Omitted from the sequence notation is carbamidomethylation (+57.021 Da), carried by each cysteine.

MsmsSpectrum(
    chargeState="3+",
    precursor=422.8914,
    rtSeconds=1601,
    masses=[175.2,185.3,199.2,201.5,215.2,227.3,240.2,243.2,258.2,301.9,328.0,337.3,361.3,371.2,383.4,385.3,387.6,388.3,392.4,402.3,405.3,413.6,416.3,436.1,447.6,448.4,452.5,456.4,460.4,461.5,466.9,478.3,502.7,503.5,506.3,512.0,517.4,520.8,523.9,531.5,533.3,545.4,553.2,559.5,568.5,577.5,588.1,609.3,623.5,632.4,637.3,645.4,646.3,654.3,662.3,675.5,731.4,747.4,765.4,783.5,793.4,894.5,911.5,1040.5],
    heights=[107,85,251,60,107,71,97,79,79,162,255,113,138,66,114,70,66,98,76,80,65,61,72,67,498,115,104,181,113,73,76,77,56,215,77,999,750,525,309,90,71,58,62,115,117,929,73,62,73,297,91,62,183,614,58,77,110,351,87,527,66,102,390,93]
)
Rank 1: ILEQEHGVWR (toss-up, 50%); IIEQEHGVWR (toss-up, 50%)
Observed mass: 1265.652 Da
Assigned peaks for the leading candidate: 175.2 = y1; 199.2 = a2; 227.3 = b2; 328.0 = y5(2+); 361.3 = y2; 383.4 = y6-18(2+); 392.4 = y6(2+); 456.4 = y7(2+); 460.4 = y3; 512.0 = y8-18(2+); 517.4 = y4; 520.8 = y8(2+); 568.5 = y9-18(2+); 577.5 = y9(2+); 637.3 = y5-17; 654.3 = y5; 765.4 = y6-18; 783.5 = y6; 894.5 = y7-17; 911.5 = y7; 1040.5 = y8

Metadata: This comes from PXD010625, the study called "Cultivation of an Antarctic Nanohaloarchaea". The protease here was trypsin. The data come from Orbitrap Fusion Lumos. Fragment masses are of low resolution, good to about 0.5 m/z.